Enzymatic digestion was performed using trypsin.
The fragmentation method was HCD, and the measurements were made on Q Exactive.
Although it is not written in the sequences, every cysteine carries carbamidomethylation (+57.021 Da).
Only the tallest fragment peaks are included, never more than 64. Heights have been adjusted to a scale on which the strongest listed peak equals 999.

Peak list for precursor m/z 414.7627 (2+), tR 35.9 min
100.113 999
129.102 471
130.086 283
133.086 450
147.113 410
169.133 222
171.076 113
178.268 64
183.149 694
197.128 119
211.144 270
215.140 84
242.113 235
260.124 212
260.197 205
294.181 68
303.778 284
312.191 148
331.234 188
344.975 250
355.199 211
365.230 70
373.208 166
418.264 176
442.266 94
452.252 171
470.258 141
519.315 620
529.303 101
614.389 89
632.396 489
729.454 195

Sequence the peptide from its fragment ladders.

A neutral mass of 827.511 Da follows from the precursor at m/z 414.7627 with charge 2+.

y ladder, starting at 19.018 for water plus a proton, read from the C-terminus:
y1 147.113: +128.095 = K
y2 260.197: +113.084 = L/I
y3 331.234: +71.037 = A
y4 418.264: +87.030 = S
y5 519.315: +101.051 = T
y6 632.396: +113.081 = L/I
y7 729.454: +97.058 = P
Spacing between the final y ion and MH+: 99.06 = V

The matched peptide is VPLTSALK, calculated mass 827.512 Da. The steps do not tell L from I, so the letters chosen there are not shown by the ladders.

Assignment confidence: firm, 99%
Peaks accounted for:
y1: 147.11
y2: 260.20
y3: 331.23
y4: 418.26
y5: 519.32
y6: 632.40
y7: 729.45
y7++: 365.23
b2: 197.13
y1-H2O: 129.10
y1-NH3: 130.09
y6-H2O: 614.39
a2: 169.13
int(TSA-H2O): 242.11
int(TSA): 260.12
int(PLT-H2O): 294.18
int(PLT): 312.19
int(LTSA): 373.21
int(PLTSA): 470.26